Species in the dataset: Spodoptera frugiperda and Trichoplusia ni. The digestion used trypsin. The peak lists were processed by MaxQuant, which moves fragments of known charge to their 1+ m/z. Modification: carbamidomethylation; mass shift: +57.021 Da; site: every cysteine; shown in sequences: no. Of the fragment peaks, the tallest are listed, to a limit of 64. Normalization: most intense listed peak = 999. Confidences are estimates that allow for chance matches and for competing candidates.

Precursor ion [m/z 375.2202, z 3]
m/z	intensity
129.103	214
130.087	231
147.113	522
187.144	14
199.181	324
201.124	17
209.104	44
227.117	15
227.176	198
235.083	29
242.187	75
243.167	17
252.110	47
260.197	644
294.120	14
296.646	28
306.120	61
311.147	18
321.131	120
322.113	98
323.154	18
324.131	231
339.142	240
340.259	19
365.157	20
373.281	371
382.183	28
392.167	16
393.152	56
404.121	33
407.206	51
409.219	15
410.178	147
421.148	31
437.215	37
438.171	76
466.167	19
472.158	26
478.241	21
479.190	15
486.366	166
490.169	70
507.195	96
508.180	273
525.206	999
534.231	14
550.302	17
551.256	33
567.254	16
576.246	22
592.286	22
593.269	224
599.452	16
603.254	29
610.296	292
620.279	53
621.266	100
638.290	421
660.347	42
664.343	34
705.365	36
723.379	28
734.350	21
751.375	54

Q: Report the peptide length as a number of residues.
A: It contains 10 residues.

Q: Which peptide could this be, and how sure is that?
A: {"SNHADLLILK": 0.99}

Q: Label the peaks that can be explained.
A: y1-H2O at 129.103, y1-NH3 at 130.087, y1 at 147.113, y3++ at 187.144, LL-CO internal at 199.181, HA internal at 209.104, LL internal at 227.176, y2-H2O at 242.187, NH internal at 252.110, y2 at 260.197, a3 at 311.147, b3-H2O at 321.131, b3-NH3 at 322.113, HAD internal at 324.131, b3 at 339.142, LLI internal at 340.259, y3 at 373.281, a4 at 382.183, b4-H2O at 392.167, b4-NH3 at 393.152, b4 at 410.178, HADL internal at 437.215, NHAD internal at 438.171, y4 at 486.366, b5-H2O at 507.195, b5-NH3 at 508.180, b5 at 525.206, y5 at 599.452, a6 at 610.296, b6-H2O at 620.279, b6-NH3 at 621.266, b6 at 638.290, a7 at 723.379, b7-NH3 at 734.350, b7 at 751.375